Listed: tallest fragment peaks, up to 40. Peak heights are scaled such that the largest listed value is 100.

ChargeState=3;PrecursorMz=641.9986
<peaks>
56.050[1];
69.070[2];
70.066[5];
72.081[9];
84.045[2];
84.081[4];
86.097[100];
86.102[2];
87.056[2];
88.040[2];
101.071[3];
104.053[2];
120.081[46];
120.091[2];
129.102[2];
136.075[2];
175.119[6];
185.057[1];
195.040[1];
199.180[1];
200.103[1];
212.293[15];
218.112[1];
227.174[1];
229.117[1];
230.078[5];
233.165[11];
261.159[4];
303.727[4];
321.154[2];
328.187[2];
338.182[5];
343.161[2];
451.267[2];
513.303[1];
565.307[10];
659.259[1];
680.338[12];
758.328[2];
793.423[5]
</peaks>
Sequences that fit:
1. DNEGKDVLLFIDNIYR (high)
Modified residues: none
Elemental formula: C86H134N22O28
Theoretical neutral mass: 1922.9738 Da
Mass error: +0.1 ppm
Explained intensity: 85%
Bonds covered: 9 of 15
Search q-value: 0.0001
Organism: Fructobacillus tropaeoli
Observed mass: 1922.974 Da
Marked peaks:
72.081: imm. V
84.045: imm. E-H2O
84.081: imm. K-NH3
86.097: imm. L/I
87.056: imm. N
88.040: a_1
120.081: imm. F
136.075: imm. Y
175.119: y_1
199.180: int(LL-CO)
227.174: int(LL)
229.117: int(ID)
230.078: b_2
233.165: int(LF-CO)
261.159: int(LF)
321.154: y_2-NH3
328.187: int(DVL)
338.182: y_2
343.161: int(IDN)
451.267: y_3
565.307: y_4
659.259: b_6
680.338: y_5
758.328: b_7
793.423: y_6

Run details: In terms of species, the sample is from Fructobacillus tropaeoli. Experimental condition: strain: CRL 2034; material: cell-free extract; medium: MRSf; time: 24 h growth; extract: size-exclusion chromatography selenium peak fraction, trypsin digest. For digestion, trypsin was used. These are HCD spectra acquired on Q Exactive HF.